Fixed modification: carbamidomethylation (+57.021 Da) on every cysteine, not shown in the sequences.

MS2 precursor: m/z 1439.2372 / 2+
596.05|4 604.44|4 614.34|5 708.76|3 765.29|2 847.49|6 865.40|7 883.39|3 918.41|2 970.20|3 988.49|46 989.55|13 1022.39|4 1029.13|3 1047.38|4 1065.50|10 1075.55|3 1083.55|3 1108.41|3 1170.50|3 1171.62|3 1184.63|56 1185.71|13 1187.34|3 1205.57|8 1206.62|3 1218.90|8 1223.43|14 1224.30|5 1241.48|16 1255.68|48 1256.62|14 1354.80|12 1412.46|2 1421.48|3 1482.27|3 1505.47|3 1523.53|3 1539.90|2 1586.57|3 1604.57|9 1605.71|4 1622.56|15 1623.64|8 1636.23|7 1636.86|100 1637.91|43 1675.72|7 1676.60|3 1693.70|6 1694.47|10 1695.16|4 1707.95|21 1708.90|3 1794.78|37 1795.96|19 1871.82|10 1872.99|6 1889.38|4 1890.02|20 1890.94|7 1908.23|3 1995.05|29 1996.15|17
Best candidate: GPTADGDLGVSISAPGGAVAPVPTWTLQSR
Estimated confidence: strong, 90%
Molecular formula: C126H201N35O42; Calculated mass: 2876.4668 Da; Matched intensity: 79%; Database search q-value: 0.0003; Observed mass: 2876.460 Da
Assignments: [(604.44, "y5"), (614.34, "b7"), (865.40, "b10-18"), (883.39, "b10"), (988.49, "y8"), (989.55, "y8 iso1"), (1065.50, "b12-18"), (1083.55, "b12"), (1170.50, "b13"), (1184.63, "y10"), (1185.71, "y10 iso1"), (1218.90, "y25(2+)"), (1241.48, "b14"), (1255.68, "y11"), (1256.62, "y11 iso1"), (1354.80, "y12"), (1539.90, "y15"), (1636.86, "y16"), (1637.91, "y16 iso1"), (1675.72, "b20-18"), (1676.60, "b20-18 iso1"), (1693.70, "b20"), (1707.95, "y17"), (1708.90, "y17 iso1"), (1794.78, "y18"), (1795.96, "y18 iso1"), (1871.82, "b22-18"), (1872.99, "b22-18 iso1"), (1890.02, "b22 or y19-18"), (1995.05, "y20"), (1996.15, "y20 iso1")]

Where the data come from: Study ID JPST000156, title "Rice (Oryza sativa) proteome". Sample from Oryza sativa. Recorded for this sample: material: undifferentiated cultured cells; extract: tryptic digest. Protein cleavage by trypsin. The measurements were made on LTQ Orbitrap. MS2 resolution: low (0.5 m/z tolerance).